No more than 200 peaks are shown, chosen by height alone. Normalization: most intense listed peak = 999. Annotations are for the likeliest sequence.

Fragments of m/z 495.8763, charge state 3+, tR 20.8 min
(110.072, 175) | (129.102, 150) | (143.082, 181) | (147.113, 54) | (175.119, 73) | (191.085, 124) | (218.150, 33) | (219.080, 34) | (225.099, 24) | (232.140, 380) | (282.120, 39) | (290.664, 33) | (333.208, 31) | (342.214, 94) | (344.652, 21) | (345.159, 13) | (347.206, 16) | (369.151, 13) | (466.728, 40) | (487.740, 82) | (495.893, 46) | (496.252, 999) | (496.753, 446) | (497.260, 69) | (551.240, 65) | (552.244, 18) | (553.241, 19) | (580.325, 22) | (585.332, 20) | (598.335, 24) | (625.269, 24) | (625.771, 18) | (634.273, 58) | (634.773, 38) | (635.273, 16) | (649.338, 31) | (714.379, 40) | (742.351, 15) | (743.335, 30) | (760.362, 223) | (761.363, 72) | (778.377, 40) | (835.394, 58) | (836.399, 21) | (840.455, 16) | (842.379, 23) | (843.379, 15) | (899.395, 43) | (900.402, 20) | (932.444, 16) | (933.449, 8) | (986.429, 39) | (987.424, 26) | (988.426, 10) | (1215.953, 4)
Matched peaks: y1 (175.119); y4 (551.240); y5++ (344.652); y7 (842.379); y8 (899.395); y9 (986.429); y12++ (634.273); b2 (219.080); y10-H2O++ (553.241); y12-H2O++ (625.269); a2 (191.085); int(SGH) (282.120); int(SGHS) (369.151); Imm-H (110.072); y4 iso1 (552.244); y12-H2O++ iso1 (625.771); y12++ iso1 (634.773); y12++ iso2 (635.273); y7 iso1 (843.379); y8 iso1 (900.402)
Candidates:
* SMSGHSGPGHMMNR [0.99]
Mods: none
Chemical formula: C57H92N22O19S3
Calculated monoisotopic mass: 1484.6071 Da
Mass error: -0.0 ppm
Intensity explained: 21%
Bond coverage: 7 of 13
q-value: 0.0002
Taxon: Mus musculus
Stretches of unproven order: S1-M2, S3-H5, P8-G9, M11-N13

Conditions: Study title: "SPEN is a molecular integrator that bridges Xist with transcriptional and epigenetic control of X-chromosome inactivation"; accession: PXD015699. This sample is of Mus musculus origin. Experimental condition: material: nuclear extract; extract: GFP-trap immunoprecipitate. Digestion of the proteins employed trypsin. MS/MS on Q Exactive HF-X, fragmentation by HCD.